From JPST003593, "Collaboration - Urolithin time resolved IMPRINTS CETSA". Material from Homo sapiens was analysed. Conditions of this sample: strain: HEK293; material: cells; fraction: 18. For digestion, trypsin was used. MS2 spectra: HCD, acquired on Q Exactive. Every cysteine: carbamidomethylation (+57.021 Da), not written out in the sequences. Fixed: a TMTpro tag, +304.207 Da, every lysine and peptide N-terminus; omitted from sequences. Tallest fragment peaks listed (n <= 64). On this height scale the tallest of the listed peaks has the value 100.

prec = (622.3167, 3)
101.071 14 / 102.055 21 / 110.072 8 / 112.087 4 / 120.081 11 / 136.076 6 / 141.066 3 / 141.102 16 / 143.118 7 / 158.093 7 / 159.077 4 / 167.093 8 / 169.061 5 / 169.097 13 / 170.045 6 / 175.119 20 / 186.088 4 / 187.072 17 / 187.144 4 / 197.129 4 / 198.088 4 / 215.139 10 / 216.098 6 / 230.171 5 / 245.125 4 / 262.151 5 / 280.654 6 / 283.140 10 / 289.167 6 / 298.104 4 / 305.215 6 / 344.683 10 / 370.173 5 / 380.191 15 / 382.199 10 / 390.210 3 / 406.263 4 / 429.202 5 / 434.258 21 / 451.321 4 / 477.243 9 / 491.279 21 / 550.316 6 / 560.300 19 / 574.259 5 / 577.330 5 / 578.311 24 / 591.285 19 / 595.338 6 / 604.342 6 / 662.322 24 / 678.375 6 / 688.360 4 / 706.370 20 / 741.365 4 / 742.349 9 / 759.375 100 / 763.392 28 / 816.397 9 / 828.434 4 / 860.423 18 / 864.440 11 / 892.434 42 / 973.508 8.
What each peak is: 175.119: y1, 262.151: y2, 390.210: y3, 477.243: y4, 591.285: y5, 662.322: y6, 759.375: y7, 380.191: y7++, 860.423: y8, 973.508: y9, 434.258: b1, 491.279: b2, 578.311: b3, 706.370: b4, 763.392: b5, 892.434: b6, 158.093: y1-NH3, 245.125: y2-NH3, 574.259: y5-NH3, 741.365: y7-H2O, 742.349: y7-NH3, 560.300: b3-H2O, 688.360: b4-H2O, 406.263: a1, 550.316: a3, 678.375: a4, 864.440: a6, 141.102: PA-CO internal, 159.077: GE-CO internal, 169.061: GE-H2O internal, 169.097: PA internal, 186.088: QG internal, 187.072: GE internal, 187.144: LT-CO internal, 197.129: LT-H2O internal, 198.088: SQ-H2O internal, 215.139: LT internal, 216.098: SQ internal, 283.140: PAN internal, 370.173: PANS internal, 101.071: Imm-Q, 102.055: Imm-E, 112.087: Imm-R-NH3, 305.215: tag ion
Match: EGSQGELTPANSQSR (prob. 99%)
Modifications: only the fixed ones
Calculated monoisotopic mass: 1863.9247 Da
Explained intensity: 82%
From protein: COP9 signalosome complex subunit 1 (GPS1, Q13098)
Order taken from the database: none